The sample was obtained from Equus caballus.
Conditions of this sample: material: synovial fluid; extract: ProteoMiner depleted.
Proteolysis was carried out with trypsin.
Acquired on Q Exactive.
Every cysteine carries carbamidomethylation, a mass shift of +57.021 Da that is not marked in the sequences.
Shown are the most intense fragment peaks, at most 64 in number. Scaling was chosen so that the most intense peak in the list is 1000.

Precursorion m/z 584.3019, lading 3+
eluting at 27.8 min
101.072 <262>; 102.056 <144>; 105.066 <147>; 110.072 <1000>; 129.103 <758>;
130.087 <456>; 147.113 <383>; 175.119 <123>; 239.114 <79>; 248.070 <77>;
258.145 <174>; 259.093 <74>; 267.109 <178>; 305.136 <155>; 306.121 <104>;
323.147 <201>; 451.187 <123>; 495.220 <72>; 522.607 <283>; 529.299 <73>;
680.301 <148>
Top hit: no reliable match